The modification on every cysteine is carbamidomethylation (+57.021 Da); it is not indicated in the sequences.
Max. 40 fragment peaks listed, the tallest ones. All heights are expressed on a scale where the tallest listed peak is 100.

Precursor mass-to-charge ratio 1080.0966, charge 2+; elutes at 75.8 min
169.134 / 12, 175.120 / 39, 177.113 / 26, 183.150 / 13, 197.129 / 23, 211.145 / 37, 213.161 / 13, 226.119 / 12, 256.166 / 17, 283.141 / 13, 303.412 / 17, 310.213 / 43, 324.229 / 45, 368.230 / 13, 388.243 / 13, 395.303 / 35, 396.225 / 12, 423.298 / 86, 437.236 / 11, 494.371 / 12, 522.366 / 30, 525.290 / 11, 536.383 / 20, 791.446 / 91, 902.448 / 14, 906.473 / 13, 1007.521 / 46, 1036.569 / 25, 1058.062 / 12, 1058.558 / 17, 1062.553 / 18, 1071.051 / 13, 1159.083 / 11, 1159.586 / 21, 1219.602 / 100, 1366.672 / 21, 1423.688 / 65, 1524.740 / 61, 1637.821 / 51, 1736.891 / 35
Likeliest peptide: VPLIVLTGFPDTDMATSLLR
Certainty: 99%
Alternatives: nothing close
Intensity explained: 76% | Bond coverage: 12 of 19 | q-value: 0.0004 | From protein: Putative Response regulator, CheY-like (NITINOP_1548, A0A0S4KVV2) | Location: 93-112 | Neutral mass: 2158.179 Da | Residues the ladder does not order: V1-P2, P10-D11, M14-L19
Peak labels: a2 = 169.134, y1 = 175.120, internal-PL-CO = 183.150, b2 = 197.129, internal-PL = 211.145, internal-IV = 213.161, b3 = 310.213, internal-PLI = 324.229, a4 = 395.303, b4 = 423.298, a5 = 494.371, b5 = 522.366, internal-PLIVL = 536.383, y7 = 791.446, y8 = 906.473, y9 = 1007.521, y11 = 1219.602, y12 = 1366.672, y13 = 1423.688, y14 = 1524.740, y15 = 1637.821, y16 = 1736.891

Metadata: Organism of origin: Candidatus Nitrospira inopinata. Protein digestion was performed with trypsin. Fragmentation: HCD; instrument: Q Exactive HF.